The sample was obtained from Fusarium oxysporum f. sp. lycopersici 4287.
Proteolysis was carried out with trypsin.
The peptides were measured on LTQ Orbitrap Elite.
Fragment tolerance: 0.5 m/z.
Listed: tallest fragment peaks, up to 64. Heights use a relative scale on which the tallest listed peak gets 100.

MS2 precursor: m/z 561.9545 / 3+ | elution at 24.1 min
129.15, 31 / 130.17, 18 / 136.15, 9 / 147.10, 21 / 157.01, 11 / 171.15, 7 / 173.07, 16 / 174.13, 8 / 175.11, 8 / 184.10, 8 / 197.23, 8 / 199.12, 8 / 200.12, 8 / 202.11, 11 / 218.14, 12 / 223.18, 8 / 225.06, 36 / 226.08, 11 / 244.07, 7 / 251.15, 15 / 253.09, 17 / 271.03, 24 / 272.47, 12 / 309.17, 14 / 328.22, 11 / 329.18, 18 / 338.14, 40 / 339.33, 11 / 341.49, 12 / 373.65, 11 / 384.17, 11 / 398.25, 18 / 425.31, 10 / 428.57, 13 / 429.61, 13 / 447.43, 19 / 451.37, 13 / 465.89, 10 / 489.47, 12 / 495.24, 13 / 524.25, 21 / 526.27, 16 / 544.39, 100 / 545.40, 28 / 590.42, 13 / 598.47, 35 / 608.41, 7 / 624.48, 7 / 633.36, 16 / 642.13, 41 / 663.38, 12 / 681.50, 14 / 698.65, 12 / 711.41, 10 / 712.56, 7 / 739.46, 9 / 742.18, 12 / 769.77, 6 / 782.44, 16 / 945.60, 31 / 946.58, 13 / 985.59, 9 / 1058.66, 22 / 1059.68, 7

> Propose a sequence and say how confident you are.
#1 GGSSISHLYTHPTQAK (confidence 0.99)

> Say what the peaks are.
y1: 147.10
y2: 218.14
y4: 447.43
y5: 544.39
y6: 681.50
y6++: 341.49
y7: 782.44
y8: 945.60
y9: 1058.66
y10++: 598.47
y11++: 642.13
y11+++: 428.57
y12++: 698.65
y13++: 742.18
y13+++: 495.24
y14+++: 524.25
b3: 202.11
b8: 739.46
b15++: 769.77
y1-H2O: 129.15
b3-H2O: 184.10
b7-H2O: 608.41
b10-H2O: 985.59
Imm-Y: 136.15
y5 M+1: 545.40
y8 M+1: 946.58
y9 M+1: 1059.68

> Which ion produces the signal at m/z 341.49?
The annotation at m/z 341.49 is y6++, which stands for the last 6 residues (HPTQAK), charge 2+.

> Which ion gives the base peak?
The ion y5 gives the peak at m/z 544.39; it corresponds to the last 5 residues (PTQAK), charge 1+.